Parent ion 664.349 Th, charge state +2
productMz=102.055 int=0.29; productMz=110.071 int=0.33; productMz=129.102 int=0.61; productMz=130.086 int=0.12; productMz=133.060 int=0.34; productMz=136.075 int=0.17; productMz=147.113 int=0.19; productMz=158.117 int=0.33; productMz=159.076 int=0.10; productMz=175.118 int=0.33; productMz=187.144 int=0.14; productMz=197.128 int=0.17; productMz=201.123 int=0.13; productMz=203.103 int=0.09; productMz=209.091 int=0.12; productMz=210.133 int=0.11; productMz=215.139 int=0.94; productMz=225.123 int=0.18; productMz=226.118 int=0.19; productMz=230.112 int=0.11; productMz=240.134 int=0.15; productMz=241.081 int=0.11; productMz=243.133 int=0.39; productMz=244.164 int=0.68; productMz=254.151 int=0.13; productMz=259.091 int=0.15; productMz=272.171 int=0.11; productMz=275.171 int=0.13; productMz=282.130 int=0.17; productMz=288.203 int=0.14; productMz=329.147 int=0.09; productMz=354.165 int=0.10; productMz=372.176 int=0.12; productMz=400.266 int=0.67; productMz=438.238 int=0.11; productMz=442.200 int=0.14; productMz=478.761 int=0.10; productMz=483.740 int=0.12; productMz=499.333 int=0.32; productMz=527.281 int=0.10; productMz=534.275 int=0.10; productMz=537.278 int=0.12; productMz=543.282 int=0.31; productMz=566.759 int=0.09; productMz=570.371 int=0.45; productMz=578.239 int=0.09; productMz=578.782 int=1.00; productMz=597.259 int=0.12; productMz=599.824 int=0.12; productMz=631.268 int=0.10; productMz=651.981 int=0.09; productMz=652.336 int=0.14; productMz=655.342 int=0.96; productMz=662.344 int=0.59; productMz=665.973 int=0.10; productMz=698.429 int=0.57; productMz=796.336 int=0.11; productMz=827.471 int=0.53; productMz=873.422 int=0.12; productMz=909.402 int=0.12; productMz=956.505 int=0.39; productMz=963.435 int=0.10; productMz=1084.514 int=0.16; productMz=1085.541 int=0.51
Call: Q(deam)LEEEQAVRPK
Reliability: 0.99
Modified residues: deamidation on Q1
Formula: C56H94N16O21
Share of listed intensity explained: 53%
Bond coverage: 10 of 10
Residues whose order the peaks leave open: none
Marked peaks: 102.055 (a1), 129.102 (y1-18), 130.086 (y1-17), 147.113 (y1), 215.139 (a2), 225.123 (b2-18), 241.081 (internal EE-18), 243.133 (b2), 244.164 (y2), 259.091 (internal EE), 329.147 (internal EQA), 354.165 (b3-18), 372.176 (b3), 400.266 (y3), 478.761 (y8^2+), 499.333 (y4), 534.275 (y9-18^2+), 543.282 (y9^2+), 570.371 (y5), 599.824 (y10^2+), 655.342 (precursor-18^2+), 698.429 (y6), 827.471 (y7), 956.505 (y8)

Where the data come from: The sample was sourced from Homo sapiens. Digestion was done with trypsin. Fragmentation used: HCD.